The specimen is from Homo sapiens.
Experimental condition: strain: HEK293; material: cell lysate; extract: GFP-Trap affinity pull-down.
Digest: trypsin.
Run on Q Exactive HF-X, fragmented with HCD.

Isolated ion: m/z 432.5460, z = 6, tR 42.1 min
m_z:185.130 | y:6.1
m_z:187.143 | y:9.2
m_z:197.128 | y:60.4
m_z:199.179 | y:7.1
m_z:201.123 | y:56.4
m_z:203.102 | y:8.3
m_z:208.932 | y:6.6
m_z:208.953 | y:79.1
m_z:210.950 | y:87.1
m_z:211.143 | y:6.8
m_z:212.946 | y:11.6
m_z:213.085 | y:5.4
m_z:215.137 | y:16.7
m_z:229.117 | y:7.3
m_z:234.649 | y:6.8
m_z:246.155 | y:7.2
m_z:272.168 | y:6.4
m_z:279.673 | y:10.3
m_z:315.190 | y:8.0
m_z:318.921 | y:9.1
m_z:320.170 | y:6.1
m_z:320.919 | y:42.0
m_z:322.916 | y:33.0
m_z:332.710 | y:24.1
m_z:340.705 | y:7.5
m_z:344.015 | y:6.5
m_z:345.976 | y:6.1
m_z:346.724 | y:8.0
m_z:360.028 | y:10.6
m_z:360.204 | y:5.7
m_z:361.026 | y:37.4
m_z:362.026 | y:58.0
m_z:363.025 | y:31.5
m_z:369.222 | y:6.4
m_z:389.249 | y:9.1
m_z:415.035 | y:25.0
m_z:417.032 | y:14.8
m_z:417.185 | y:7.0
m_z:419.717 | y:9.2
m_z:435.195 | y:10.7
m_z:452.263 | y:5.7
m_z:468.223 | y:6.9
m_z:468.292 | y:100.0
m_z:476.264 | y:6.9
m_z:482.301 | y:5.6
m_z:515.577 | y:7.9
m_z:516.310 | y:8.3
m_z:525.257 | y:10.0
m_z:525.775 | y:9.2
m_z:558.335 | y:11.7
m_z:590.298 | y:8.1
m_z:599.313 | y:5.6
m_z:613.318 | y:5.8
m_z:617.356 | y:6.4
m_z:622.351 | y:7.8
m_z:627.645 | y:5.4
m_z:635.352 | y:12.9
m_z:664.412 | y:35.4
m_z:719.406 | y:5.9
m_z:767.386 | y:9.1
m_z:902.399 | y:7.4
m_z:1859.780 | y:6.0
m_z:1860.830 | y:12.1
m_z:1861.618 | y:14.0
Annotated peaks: {"b3": 435.195, "y8 2+": 419.717, "y7": 767.386, "b3-H2O": 417.185, "y4": 476.264, "b2": 320.170, "y5": 613.318}
Sequences that fit: {"YRDAGLHCLELGHTGEAGPHAMVR": "90%"}
Modifications: none
Formula: C110H172N36O33S2
Protein's organism: Homo sapiens
Observed mass: 2589.232 Da